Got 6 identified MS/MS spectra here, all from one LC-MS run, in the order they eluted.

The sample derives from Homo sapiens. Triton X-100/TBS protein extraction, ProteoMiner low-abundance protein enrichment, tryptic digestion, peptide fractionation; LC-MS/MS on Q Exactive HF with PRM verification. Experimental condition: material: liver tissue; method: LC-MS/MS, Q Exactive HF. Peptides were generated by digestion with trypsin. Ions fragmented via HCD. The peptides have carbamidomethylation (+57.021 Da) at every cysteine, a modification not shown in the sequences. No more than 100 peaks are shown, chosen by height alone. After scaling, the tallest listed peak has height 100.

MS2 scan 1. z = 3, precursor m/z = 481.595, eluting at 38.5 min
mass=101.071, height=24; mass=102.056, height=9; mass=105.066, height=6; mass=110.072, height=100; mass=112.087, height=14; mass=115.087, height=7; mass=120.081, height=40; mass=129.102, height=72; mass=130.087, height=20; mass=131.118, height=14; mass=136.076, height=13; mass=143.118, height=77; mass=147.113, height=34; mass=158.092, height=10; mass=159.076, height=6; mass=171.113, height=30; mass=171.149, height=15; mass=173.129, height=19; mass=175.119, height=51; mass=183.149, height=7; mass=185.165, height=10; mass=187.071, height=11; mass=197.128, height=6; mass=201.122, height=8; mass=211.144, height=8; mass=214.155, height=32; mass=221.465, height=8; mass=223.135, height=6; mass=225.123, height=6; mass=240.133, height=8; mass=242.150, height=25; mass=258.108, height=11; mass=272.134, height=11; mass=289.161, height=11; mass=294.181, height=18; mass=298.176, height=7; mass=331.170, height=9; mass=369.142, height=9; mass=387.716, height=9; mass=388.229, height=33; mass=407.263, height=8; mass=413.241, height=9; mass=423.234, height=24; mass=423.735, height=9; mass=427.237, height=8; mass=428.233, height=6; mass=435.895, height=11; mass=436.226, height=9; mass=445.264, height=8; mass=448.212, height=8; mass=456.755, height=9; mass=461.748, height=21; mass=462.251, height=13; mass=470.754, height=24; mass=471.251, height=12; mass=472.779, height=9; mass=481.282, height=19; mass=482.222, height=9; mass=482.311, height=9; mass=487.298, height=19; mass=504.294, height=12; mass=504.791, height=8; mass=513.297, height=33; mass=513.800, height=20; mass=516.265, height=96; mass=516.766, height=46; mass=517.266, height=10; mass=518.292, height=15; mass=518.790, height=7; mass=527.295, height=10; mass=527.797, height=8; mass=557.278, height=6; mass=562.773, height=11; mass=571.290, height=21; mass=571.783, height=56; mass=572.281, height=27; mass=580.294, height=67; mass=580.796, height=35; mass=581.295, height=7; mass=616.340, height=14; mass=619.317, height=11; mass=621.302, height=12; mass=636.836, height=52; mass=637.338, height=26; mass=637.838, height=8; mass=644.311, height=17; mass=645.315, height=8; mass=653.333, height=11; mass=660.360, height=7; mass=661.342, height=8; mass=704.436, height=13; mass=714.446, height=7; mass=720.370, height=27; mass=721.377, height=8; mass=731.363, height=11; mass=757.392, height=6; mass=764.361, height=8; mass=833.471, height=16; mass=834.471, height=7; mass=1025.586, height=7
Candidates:
1. GLLQGEALSEGGRR (very strong)
Monoisotopic mass: 1441.7637 Da; Bonds covered: 8 of 13; Taxon: Homo sapiens; Order taken from the database: G1-L2, G5-E6, S9-E10, G11-R13
Annotated peaks: 175.119 [y1], 445.264 [y4], 223.135 [y4^2], 661.342 [y6], 331.170 [y6^2], 387.716 [y7^2], 423.234 [y8^2], 516.265 [y10^2], 580.294 [y11^2], 636.836 [y12^2], 171.113 [b2], 158.092 [y1-NH3], 428.233 [y4-NH3], 557.278 [y5-NH3], 644.311 [y6-NH3], 757.392 [y7-NH3], 571.290 [y11-H2O^2], 571.783 [y11-NH3^2], 143.118 [a2], 258.108 [int(GEA)], 101.071 [imm Q], 102.056 [imm E], 112.087 [imm R-NH3], 423.735 [y8^2 isotope], 516.766 [y10^2 isotope], 517.266 [y10^2 2nd isotope], 572.281 [y11-NH3^2 isotope], 580.796 [y11^2 isotope], 581.295 [y11^2 2nd isotope], 637.338 [y12^2 isotope], 637.838 [y12^2 2nd isotope], 645.315 [y6-NH3 isotope]

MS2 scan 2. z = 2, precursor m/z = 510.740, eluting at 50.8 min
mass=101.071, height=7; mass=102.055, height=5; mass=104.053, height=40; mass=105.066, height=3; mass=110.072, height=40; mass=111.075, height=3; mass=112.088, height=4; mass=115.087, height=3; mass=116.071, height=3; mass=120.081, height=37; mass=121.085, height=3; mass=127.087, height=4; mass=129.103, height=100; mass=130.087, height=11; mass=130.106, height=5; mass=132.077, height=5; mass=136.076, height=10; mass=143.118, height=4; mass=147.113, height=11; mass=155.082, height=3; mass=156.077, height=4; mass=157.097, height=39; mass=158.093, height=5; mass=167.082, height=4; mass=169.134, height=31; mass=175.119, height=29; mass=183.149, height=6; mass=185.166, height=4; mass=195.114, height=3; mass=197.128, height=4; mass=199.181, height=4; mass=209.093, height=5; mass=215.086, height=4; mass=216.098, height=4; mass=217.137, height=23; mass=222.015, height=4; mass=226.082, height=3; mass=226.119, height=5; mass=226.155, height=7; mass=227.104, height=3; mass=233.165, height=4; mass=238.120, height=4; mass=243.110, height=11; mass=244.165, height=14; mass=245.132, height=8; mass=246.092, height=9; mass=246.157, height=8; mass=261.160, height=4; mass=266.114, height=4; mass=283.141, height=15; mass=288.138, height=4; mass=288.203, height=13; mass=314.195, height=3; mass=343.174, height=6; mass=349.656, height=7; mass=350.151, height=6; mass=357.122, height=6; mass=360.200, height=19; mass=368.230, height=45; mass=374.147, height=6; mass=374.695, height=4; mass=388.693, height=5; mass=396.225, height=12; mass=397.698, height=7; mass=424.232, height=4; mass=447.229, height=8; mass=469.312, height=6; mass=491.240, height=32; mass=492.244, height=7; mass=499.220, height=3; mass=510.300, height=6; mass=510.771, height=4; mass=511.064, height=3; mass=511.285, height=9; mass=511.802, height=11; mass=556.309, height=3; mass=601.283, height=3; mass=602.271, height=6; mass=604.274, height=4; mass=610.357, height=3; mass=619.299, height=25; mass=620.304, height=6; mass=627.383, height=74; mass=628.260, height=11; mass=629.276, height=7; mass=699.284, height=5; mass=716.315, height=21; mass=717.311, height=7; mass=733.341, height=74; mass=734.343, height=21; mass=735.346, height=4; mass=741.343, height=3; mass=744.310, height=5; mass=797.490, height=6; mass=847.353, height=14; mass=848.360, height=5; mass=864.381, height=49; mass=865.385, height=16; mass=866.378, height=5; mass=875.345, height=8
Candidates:
1. [Carbamyl]-LMNQMNAR (very strong)
Monoisotopic mass: 1019.4641 Da; Bonds covered: 7 of 7; Taxon: Homo sapiens; Order taken from the database: none
Annotated peaks: 175.119 [y1], 246.157 [y2], 360.200 [y3], 491.240 [y4], 619.299 [y5], 733.341 [y6], 864.381 [y7], 157.097 [b1], 288.138 [b2], 158.093 [y1-NH3], 343.174 [y3-NH3], 602.271 [y5-NH3], 716.315 [y6-NH3], 847.353 [y7-NH3], 129.103 [a1], 243.110 [int(NQ)], 246.092 [int(MN)], 374.147 [int(MNQ)], 101.071 [imm Q], 104.053 [imm M], 112.088 [imm R-NH3], 130.106 [a1 isotope], 492.244 [y4 isotope], 620.304 [y5 isotope], 734.343 [y6 isotope], 735.346 [y6 2nd isotope], 848.360 [y7-NH3 isotope], 865.385 [y7 isotope]

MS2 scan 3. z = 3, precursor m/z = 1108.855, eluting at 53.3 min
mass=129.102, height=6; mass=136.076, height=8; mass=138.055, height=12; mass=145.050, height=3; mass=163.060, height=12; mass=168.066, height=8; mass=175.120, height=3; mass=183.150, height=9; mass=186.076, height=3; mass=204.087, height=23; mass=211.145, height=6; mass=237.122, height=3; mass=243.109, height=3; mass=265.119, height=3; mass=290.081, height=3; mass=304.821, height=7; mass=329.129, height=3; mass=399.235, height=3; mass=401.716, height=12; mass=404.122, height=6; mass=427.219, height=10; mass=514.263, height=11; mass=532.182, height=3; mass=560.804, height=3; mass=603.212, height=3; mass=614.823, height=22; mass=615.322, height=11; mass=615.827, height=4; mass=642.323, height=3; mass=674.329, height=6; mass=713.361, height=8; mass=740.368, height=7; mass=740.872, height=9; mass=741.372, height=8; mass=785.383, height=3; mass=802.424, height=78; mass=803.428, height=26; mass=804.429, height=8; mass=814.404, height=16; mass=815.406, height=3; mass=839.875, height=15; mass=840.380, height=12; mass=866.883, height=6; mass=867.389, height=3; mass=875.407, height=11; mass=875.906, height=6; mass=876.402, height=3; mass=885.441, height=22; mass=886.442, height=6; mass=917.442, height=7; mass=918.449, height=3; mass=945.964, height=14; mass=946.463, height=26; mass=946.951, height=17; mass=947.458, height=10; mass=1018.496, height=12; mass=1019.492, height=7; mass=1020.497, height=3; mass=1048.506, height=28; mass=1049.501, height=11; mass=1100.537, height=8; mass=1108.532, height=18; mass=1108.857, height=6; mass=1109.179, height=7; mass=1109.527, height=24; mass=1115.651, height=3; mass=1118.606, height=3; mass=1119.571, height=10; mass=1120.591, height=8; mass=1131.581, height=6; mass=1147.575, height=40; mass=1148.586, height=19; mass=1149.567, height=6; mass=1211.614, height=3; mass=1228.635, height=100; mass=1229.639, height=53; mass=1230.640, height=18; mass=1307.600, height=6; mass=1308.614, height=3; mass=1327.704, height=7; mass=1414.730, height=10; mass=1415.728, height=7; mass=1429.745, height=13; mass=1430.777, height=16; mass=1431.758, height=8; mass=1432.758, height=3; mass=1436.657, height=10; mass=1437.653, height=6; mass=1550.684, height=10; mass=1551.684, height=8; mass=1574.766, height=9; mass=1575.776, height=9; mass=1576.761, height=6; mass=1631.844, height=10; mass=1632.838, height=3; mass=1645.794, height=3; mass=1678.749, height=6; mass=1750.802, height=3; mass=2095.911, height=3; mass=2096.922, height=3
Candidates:
1. RLEDQATAYVCENQACSVPITDPCELRK isolated at M+1 (strong)
Monoisotopic mass: 3322.5380 Da; Bonds covered: 20 of 27; Taxon: Homo sapiens; Order taken from the database: R1-E3, P23-K28
Annotated peaks: 802.424 [y6], 401.716 [y6^2], 917.442 [y7], 1018.496 [y8], 1131.581 [y9], 1228.635 [y10], 614.823 [y10^2], 1327.704 [y11], 1414.730 [y12], 1574.766 [y13], 1645.794 [y14], 399.235 [b3], 514.263 [b4], 642.323 [b5], 713.361 [b6], 814.404 [b7], 885.441 [b8], 1048.506 [b9], 1147.575 [b10], 1307.600 [b11], 1436.657 [b12], 1550.684 [b13], 1678.749 [b14], 839.875 [b14^2], 875.407 [b15^2], 2095.911 [b18], 129.102 [y1-H2O], 1211.614 [y10-NH3], 866.883 [b15-NH3^2], 183.150 [int(PI-CO)], 211.145 [int(PI)], 243.109 [int(NQ)], 290.081 [int(CE)], 404.122 [int(CEN)], 427.219 [int(PITD)], 532.182 [int(CENQ)], 136.076 [imm Y], 615.322 [y10^2 isotope], 615.827 [y10^2 2nd isotope], 803.428 [y6 isotope], 804.429 [y6 2nd isotope], 815.406 [b7 isotope], 840.380 [b14^2 isotope], 867.389 [b15-NH3^2 isotope], 875.906 [b15^2 isotope], 876.402 [b15^2 2nd isotope], 886.442 [b8 isotope], 918.449 [y7 isotope], 1019.492 [y8 isotope], 1020.497 [y8 2nd isotope], 1049.501 [b9 isotope], 1148.586 [b10 isotope], 1229.639 [y10 isotope], 1230.640 [y10 2nd isotope], 1308.614 [b11 isotope], 1415.728 [y12 isotope], 1437.653 [b12 isotope], 1551.684 [b13 isotope], 1575.776 [y13 isotope], 2096.922 [b18 isotope]

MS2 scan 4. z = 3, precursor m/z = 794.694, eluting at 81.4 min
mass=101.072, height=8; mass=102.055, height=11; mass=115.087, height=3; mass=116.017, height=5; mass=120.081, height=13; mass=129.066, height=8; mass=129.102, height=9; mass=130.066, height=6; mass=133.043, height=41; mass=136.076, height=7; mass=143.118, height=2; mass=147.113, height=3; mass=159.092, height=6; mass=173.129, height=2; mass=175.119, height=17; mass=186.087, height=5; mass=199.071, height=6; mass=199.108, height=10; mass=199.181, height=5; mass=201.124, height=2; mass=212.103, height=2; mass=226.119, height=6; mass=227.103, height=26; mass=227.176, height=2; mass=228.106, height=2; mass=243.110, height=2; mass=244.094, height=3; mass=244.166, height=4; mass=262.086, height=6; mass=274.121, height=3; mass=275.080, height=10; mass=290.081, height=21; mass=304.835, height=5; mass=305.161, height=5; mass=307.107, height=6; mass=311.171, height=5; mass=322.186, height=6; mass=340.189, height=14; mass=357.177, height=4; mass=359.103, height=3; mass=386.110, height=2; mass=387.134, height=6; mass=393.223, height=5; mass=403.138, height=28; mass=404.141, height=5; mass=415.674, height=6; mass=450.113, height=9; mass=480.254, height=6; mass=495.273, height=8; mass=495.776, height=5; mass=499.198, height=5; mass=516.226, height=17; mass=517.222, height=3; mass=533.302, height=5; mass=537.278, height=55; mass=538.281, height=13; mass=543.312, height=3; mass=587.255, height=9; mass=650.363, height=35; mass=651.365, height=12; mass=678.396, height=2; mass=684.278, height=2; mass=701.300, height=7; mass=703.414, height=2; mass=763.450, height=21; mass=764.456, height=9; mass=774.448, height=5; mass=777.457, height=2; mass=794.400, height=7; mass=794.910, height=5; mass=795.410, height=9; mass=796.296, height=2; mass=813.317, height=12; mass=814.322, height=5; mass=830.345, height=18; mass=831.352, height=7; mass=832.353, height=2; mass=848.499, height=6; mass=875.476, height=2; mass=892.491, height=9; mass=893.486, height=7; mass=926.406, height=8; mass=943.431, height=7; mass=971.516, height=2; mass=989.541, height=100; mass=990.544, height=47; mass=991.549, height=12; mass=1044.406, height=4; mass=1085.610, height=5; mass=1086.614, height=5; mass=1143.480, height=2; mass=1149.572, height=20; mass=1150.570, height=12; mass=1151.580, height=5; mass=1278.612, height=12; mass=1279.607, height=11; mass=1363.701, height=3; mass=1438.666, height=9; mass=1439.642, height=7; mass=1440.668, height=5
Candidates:
1. CNQIANELCECPELLGSAFR isolated at M+1 (strong)
Monoisotopic mass: 2380.0610 Da; Bonds covered: 18 of 19; Taxon: Homo sapiens; Order taken from the database: C1-N2
Annotated peaks: 175.119 [y1], 322.186 [y2], 393.223 [y3], 480.254 [y4], 537.278 [y5], 650.363 [y6], 763.450 [y7], 892.491 [y8], 989.541 [y9], 495.273 [y9^2], 1149.572 [y10], 1278.612 [y11], 1438.666 [y12], 275.080 [b2], 403.138 [b3], 516.226 [b4], 587.255 [b5], 701.300 [b6], 830.345 [b7], 943.431 [b8], 305.161 [y2-NH3], 971.516 [y9-H2O], 386.110 [b3-NH3], 499.198 [b4-NH3], 684.278 [b6-NH3], 813.317 [b7-NH3], 926.406 [b8-NH3], 133.043 [a1], 186.087 [int(AN)], 199.108 [int(PE-CO)], 199.181 [int(LL-CO)], 227.103 [int(PE)], 227.176 [int(LL)], 243.110 [int(NQ)], 244.094 [int(NE)], 262.086 [int(CE-CO)], 274.121 [int(LC)], 290.081 [int(CE)], 340.189 [int(PEL)], 357.177 [int(NEL)], 387.134 [int(ECP)], 450.113 [int(CEC)], 101.072 [imm Q], 102.055 [imm E], 120.081 [imm F], 228.106 [int(PE) isotope], 404.141 [b3 isotope], 495.776 [y9^2 isotope], 538.281 [y5 isotope], 651.365 [y6 isotope], 764.456 [y7 isotope], 814.322 [b7-NH3 isotope], 831.352 [b7 isotope], 832.353 [b7 2nd isotope], 990.544 [y9 isotope], 991.549 [y9 2nd isotope], 1150.570 [y10 isotope], 1151.580 [y10 2nd isotope], 1279.607 [y11 isotope]

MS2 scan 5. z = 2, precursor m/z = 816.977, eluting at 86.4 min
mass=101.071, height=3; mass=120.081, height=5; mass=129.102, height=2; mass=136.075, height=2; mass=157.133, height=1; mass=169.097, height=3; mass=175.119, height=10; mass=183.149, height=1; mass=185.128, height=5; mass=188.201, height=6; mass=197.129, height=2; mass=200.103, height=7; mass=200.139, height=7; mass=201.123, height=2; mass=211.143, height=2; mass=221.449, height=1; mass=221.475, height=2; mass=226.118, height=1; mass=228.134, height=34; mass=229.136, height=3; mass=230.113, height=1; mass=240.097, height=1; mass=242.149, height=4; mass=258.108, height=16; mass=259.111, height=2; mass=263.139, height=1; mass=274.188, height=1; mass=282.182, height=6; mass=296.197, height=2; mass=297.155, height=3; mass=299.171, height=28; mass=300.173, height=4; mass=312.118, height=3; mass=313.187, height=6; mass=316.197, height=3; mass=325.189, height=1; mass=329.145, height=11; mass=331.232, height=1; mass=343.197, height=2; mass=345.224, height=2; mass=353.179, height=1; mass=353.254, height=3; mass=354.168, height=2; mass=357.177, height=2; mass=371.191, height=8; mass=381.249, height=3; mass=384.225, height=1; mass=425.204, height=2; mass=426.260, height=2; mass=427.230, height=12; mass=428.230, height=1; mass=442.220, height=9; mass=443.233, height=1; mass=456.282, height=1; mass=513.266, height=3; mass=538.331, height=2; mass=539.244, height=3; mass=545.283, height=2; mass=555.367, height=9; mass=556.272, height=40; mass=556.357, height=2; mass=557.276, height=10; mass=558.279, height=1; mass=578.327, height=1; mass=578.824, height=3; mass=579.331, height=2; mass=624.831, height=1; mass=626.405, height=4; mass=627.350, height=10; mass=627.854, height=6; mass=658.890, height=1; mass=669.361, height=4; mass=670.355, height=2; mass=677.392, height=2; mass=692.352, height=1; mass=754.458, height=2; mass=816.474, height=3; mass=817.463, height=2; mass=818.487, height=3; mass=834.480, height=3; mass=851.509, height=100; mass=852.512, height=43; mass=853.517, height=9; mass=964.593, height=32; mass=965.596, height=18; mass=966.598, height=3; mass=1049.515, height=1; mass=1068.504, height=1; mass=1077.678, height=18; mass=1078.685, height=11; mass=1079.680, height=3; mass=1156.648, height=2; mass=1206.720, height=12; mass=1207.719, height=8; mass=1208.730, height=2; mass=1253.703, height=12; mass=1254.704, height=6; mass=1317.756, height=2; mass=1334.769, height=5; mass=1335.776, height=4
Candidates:
1. [Carbamyl]-ALAQEILPQAPIAVR (very strong)
Monoisotopic mass: 1631.9359 Da; Bonds covered: 11 of 14; Taxon: Homo sapiens; Order taken from the database: A1-L2, Q9-A10, P11-I12
Annotated peaks: 175.119 [y1], 274.188 [y2], 345.224 [y3], 555.367 [y5], 754.458 [y7], 851.509 [y8], 426.260 [y8^2], 964.593 [y9], 1077.678 [y10], 1206.720 [y11], 1334.769 [y12], 228.134 [b2], 299.171 [b3], 427.230 [b4], 556.272 [b5], 669.361 [b6], 538.331 [y5-NH3], 834.480 [y8-NH3], 1317.756 [y12-NH3], 658.890 [y12-H2O^2], 539.244 [b5-NH3], 200.139 [a2], 157.133 [int(LA-CO)], 169.097 [int(AP)], 183.149 [int(LP-CO)], 185.128 [int(LA)], 200.103 [int(AQ)], 211.143 [int(LP)], 226.118 [int(PQ)], 230.113 [int(QE-CO)], 240.097 [int(QE-H2O)], 258.108 [int(QE)], 282.182 [int(API)], 297.155 [int(PQA)], 313.187 [int(LAQ)], 329.145 [int(AQE)], 353.179 [int(QEI-H2O)], 371.191 [int(QEI)], 381.249 [int(PIAV)], 578.327 [int(PQAPIA)], 101.071 [imm Q], 229.136 [b2 isotope], 259.111 [int(QE) isotope], 300.173 [b3 isotope], 428.230 [b4 isotope], 557.276 [b5 isotope], 558.279 [b5 2nd isotope], 852.512 [y8 isotope], 853.517 [y8 2nd isotope], 965.596 [y9 isotope], 966.598 [y9 2nd isotope], 1078.685 [y10 isotope], 1079.680 [y10 2nd isotope], 1207.719 [y11 isotope], 1208.730 [y11 2nd isotope], 1335.776 [y12 isotope]

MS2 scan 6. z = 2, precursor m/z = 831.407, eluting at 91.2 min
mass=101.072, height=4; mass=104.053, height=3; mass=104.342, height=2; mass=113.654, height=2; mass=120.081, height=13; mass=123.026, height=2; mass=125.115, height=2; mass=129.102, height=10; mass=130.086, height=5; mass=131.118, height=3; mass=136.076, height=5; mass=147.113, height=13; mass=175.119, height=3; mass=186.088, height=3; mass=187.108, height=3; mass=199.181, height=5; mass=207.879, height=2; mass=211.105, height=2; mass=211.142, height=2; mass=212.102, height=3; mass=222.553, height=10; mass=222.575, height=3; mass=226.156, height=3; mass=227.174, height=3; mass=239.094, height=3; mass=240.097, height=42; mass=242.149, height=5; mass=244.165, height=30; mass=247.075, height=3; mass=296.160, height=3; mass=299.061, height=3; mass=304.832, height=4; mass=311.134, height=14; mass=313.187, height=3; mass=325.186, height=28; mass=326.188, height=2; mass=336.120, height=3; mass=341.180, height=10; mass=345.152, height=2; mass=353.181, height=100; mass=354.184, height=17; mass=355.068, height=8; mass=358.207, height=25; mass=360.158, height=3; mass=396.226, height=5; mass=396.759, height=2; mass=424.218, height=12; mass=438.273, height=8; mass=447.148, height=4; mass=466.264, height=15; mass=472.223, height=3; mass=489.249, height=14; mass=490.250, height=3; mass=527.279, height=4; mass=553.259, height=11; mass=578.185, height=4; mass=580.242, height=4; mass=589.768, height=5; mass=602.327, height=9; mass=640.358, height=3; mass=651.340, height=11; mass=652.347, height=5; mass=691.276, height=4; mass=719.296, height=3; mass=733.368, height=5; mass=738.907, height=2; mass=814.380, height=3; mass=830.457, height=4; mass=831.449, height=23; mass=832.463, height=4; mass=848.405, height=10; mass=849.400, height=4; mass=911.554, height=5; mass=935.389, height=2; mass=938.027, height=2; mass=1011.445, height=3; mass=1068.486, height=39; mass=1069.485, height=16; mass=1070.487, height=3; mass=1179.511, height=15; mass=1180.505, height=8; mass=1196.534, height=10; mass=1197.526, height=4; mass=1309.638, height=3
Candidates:
1. [Gln->pyro-Glu]-QQLLQGYDMLMNPK (very strong)
Monoisotopic mass: 1660.7953 Da; Bonds covered: 12 of 13; Taxon: Homo sapiens; Order taken from the database: Q1-Q2
Annotated peaks: 147.113 [y1], 244.165 [y2], 358.207 [y3], 489.249 [y4], 602.327 [y5], 733.368 [y6], 848.405 [y7], 1011.445 [y8], 1068.486 [y9], 1196.534 [y10], 1309.638 [y11], 240.097 [b2], 353.181 [b3], 466.264 [b4], 651.340 [b6], 129.102 [y1-H2O], 130.086 [y1-NH3], 226.156 [y2-H2O], 341.180 [y3-NH3], 472.223 [y4-NH3], 1179.511 [y10-NH3], 589.768 [y10-H2O^2], 212.102 [a2], 325.186 [a3], 438.273 [a4], 186.088 [int(QG)], 199.181 [int(LL-CO)], 227.174 [int(LL)], 242.149 [int(QL)], 247.075 [int(DM)], 336.120 [int(GYD)], 360.158 [int(DML)], 101.072 [imm Q], 104.053 [imm M], 136.076 [imm Y], 326.188 [a3 isotope], 354.184 [b3 isotope], 490.250 [y4 isotope], 652.347 [b6 isotope], 1069.485 [y9 isotope], 1070.487 [y9 2nd isotope], 1180.505 [y10-NH3 isotope]